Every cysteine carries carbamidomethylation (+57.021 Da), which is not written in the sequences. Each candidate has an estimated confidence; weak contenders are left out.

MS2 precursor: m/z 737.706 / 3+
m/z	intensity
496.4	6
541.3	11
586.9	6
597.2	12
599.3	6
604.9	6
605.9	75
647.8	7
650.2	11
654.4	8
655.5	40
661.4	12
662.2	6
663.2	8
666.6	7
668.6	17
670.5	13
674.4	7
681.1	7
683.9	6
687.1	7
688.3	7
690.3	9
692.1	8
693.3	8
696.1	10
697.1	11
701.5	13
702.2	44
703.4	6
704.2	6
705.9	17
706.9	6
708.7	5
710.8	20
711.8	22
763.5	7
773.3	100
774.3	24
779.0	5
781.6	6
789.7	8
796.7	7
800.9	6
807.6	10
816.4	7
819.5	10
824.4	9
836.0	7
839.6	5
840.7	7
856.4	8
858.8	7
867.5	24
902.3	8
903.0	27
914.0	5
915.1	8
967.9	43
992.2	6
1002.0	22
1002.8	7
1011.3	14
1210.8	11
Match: DLPKQEEKELVEPPTAESTA (99%)
Modified residues: none; Calculated monoisotopic mass: 2210.0954 Da; Intensity explained: 42%; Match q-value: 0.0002; Measured neutral mass: 2210.096 Da
Assigned peaks:
b10²⁺	605.9
b11²⁺	655.5
y8	773.3
y8 13C	774.3
b7	840.7
b15²⁺	867.5
b16²⁺	903.0
b17²⁺	967.9
y18²⁺	992.2
b18²⁺	1011.3
b10	1210.8

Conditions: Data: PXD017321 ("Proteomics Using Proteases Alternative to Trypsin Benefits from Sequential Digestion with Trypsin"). Sample source (organism): Schizosaccharomyces pombe OY26. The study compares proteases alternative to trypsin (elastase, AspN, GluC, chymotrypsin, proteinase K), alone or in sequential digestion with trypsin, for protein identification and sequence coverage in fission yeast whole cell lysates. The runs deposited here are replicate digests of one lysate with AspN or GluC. Sample details: strain: oy26; material: whole cell lysate; extract: in-gel digest with AspN. Proteolysis: Asp-N. Tandem mass spectra were obtained on LTQ Orbitrap Elite by means of CID fragmentation. Low-resolution MS/MS; allow 0.5 m/z on fragment masses.